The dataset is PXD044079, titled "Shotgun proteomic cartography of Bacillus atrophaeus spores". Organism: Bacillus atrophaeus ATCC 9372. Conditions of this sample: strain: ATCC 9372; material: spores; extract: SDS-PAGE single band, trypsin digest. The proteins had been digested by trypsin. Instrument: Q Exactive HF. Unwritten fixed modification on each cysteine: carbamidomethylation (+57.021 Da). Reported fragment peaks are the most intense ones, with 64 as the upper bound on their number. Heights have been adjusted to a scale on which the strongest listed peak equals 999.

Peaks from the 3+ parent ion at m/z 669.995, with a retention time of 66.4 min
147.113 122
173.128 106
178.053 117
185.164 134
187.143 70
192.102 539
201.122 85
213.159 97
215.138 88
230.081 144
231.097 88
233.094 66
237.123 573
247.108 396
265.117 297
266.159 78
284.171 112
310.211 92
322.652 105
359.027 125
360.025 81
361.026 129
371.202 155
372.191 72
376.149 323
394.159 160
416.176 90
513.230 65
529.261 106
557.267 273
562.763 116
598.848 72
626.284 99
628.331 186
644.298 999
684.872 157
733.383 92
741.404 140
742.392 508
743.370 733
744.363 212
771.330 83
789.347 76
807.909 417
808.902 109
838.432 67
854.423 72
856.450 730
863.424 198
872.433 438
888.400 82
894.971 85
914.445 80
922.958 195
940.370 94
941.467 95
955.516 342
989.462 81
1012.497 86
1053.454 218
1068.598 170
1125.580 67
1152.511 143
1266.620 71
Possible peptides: {"YTEMN(+0.98)GDKLVLVSGESHK": "secure, 99%"}
PTMs: deamidation on N5; Molecular formula: C86H138N22O31S; Explained intensity: 72%; Cleavages seen: 15 of 17; Neutral mass: 2006.963 Da; Stretches of unproven order: G6-D7, G14-E15
Interpreted peaks:
147.113 → y1
185.164 → internal-LV-CO
213.159 → internal-LV
231.097 → internal-TE
237.123 → a2
247.108 → b2-H2O
265.117 → b2
266.159 → y2-H2O
284.171 → y2
322.652 → y6++
371.202 → y3
372.191 → y7++
376.149 → b3-H2O
394.159 → b3
416.176 → internal-N(+0.98)GDK
557.267 → y5
598.848 → y11++
626.284 → y6-H2O
644.298 → y6
684.872 → y13++
733.383 → y14-H2O++
742.392 → y14++
743.370 → y7
807.909 → y15++
838.432 → y8-H2O
856.450 → y8
863.424 → y16-H2O++
872.433 → y16++
914.445 → y17-NH3++
922.958 → y17++
940.370 → b8
955.516 → y9
1053.454 → b9
1068.598 → y10
1152.511 → b10